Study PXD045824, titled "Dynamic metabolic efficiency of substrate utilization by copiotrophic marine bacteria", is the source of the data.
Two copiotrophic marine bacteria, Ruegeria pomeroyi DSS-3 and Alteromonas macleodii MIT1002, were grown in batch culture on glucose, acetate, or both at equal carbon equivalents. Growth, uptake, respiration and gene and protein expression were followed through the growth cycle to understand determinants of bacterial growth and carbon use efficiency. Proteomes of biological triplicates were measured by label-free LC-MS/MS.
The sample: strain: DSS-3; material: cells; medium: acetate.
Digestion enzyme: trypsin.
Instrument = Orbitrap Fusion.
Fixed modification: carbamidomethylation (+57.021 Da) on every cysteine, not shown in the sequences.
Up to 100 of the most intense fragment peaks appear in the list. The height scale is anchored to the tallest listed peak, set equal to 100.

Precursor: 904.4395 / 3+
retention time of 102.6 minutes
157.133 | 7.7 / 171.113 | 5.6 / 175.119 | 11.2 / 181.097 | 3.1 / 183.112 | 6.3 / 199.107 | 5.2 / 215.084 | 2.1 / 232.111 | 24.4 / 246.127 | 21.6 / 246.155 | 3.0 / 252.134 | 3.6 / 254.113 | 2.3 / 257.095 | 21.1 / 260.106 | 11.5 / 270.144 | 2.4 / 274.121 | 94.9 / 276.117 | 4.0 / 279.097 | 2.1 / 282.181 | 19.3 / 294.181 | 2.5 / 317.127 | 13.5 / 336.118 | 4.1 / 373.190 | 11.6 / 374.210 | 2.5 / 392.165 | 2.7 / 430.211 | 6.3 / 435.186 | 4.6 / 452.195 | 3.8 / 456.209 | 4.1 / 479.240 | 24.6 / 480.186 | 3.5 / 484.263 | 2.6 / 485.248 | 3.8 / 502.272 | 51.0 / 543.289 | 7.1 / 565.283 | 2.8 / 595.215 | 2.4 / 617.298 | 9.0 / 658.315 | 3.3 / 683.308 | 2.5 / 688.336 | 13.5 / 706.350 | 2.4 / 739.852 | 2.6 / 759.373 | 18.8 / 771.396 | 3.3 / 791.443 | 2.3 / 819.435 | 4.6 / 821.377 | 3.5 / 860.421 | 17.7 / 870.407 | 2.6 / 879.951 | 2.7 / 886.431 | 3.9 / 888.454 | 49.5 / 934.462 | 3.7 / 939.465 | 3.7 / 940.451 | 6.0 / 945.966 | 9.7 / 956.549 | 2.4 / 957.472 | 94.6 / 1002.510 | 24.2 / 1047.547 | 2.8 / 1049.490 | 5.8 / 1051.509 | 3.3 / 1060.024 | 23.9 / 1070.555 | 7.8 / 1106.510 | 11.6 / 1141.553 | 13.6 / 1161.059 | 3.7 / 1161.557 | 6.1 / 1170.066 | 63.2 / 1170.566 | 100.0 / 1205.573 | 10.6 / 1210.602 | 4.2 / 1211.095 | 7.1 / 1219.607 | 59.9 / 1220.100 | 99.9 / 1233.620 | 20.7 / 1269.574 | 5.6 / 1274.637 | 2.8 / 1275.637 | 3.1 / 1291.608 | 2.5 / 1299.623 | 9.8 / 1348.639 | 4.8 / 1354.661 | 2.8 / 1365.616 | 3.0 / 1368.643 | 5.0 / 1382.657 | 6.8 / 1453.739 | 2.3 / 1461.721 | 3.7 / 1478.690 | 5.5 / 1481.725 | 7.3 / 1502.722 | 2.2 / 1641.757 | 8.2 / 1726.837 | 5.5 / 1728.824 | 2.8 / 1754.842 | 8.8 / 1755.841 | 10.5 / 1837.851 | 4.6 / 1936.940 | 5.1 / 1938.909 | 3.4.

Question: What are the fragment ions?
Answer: 175.119 (y1), 246.155 (y2), 374.210 (y3), 502.272 (y4), 617.298 (y5), 688.336 (y6), 759.373 (y7), 860.421 (y8), 957.472 (y9), 479.240 (y9++), 1070.555 (y10), 1233.620 (y11), 1348.639 (y12), 1461.721 (y13), 888.454 (y16++), 945.966 (y17++), 1002.510 (y18++), 1060.024 (y19++), 1141.553 (y20++), 1170.066 (y21++), 1219.607 (y22++), 1299.623 (y23++), 274.121 (b2), 373.190 (b3), 430.211 (b4), 821.377 (b7), 1478.690 (b13), 739.852 (b13++), 1641.757 (b14), 1754.842 (b15), 484.263 (y4-H2O), 485.248 (y4-NH3), 939.465 (y9-H2O), 940.451 (y9-NH3), 1051.509 (y19-NH3++), 1161.557 (y21-NH3++), 1210.602 (y22-H2O++), 1211.095 (y22-NH3++), 246.127 (a2), 1726.837 (a15), 171.113 (internal-PT-CO), 181.097 (internal-PT-H2O), 199.107 (internal-PT), 232.111 (internal-CV-CO), 252.134 (internal-PTA-H2O), 260.106 (internal-CV), 270.144 (internal-PTA), 279.097 (internal-YD), 317.127 (internal-CVG), 336.118 (internal-GYD), 435.186 (internal-VGYD), 456.209 (internal-PTAAD), 1170.566 (y21++ M+1), 1220.100 (y22++ M+1), 1755.841 (b15 M+1)

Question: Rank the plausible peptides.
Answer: ICVGYDLDGTRLDYLPTAADQQAR
Reliability: 0.99
Other possibilities: -

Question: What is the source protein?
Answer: Adenylosuccinate synthetase (purA, Q5LTU4, Ruegeria pomeroyi), residues 343 to 366.

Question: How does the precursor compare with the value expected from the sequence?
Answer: The m/z calculates to 904.4413, so the error is -2.0 ppm.

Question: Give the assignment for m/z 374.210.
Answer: m/z: 374.210 | Ion: y3 | Description: the last 3 residues (QAR), charge 1+

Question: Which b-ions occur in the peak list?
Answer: b2, b3, b4, b7, b13, b14 and b15.